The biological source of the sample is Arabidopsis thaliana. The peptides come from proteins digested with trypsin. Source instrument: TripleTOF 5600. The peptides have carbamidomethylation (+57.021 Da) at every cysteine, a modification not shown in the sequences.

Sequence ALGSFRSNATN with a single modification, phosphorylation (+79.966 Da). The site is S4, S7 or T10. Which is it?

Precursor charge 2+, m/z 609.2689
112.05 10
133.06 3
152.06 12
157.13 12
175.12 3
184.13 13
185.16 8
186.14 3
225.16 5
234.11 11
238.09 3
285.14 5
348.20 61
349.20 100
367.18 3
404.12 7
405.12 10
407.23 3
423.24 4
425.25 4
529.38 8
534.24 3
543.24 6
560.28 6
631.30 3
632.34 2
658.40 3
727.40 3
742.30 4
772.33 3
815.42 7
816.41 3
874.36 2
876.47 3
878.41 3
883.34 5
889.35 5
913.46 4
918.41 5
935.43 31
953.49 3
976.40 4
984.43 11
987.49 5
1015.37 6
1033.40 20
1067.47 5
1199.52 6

The evidence from b6 at 632.34, y6 at 742.30 and y7 at 889.35 fits S7 and not S4. S7 fits y2 at 234.11 and b9 at 984.43; the alternative, T10, fails to. The residue carrying it is S7: ALGSFRS[+79.9663]NATN.

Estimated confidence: 98%
Matched peaks:
| m/z | ion |
|---|---|
| 133.06 | y1 |
| 234.11 | y2 |
| 742.30 | y6 |
| 889.35 | y7 |
| 976.40 | y8 |
| 1033.40 | y9 |
| 632.34 | b6 |
| 984.43 | b9 |
| 543.24 | b10(2+) |
| 878.41 | y8-H3PO4 |
| 935.43 | y9-H3PO4 |
| 815.42 | b8-H3PO4 |
| 987.49 | b10-H3PO4 |
| 1067.47 | b10-H2O |
| 534.24 | b10-H2O(2+) |
| 157.13 | a2 |
| 560.28 | parent-H3PO4(2+) |